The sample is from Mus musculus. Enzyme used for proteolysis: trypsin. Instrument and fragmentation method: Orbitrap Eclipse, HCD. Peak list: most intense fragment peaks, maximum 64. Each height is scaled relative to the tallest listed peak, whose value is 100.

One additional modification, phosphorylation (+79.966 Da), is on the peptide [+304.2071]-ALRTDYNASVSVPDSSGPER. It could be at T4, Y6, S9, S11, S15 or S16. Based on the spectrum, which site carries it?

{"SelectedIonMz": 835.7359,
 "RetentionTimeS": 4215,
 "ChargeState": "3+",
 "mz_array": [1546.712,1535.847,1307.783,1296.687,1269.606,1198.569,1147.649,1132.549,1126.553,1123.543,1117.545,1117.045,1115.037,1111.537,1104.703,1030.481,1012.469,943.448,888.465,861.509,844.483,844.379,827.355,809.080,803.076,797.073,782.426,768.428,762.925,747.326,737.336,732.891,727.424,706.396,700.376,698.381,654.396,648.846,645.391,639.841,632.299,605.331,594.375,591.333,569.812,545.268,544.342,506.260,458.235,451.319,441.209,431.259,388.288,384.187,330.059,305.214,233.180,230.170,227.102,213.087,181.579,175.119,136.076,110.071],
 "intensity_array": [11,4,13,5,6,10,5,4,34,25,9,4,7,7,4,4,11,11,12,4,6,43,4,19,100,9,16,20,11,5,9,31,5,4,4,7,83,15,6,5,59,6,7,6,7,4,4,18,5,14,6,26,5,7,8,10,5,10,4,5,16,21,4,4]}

S11 bears the modification, and the peptide is [+304.2071]-ALRTDYNASVS[+79.9663]VPDSSGPER. On the basis of b9^2 at 648.846, b10^2 at 698.381 and b9 at 1296.687, the site that fits is S11, not S9. The observation of y6 at 632.299, y8 at 844.379 and y9 at 943.448 is consistent with S11 and inconsistent with S15. Take b7^2 at 569.812, b9^2 at 648.846 and b10^2 at 698.381: this evidence fits S11 and not Y6.

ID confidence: confident
What each peak is: 803.076 parent-98^3; 632.299 y6; 844.379 y8; 732.891 b11-98^2; 431.259 b5^2; 175.119 y1; 782.426 b12-98^2; 648.846 b9^2; 888.465 b14-98^2; 1012.469 y10-98; 1546.712 y15-98; 943.448 y9; 1198.569 y12-98; 305.214 cleaved tag; 569.812 b7^2; 1111.537 y11-98; 384.187 y3-17; 698.381 b10^2; 844.483 b5-17; 441.209 y4-17; 1269.606 y13-98; 605.331 b8^2; 747.326 y7; 639.841 b9-18^2; 458.235 y4; 213.087 int(PD); 1296.687 b9; 545.268 y5; 861.509 b5; 227.102 int(PE); 136.076 Imm-Y; 827.355 y8-17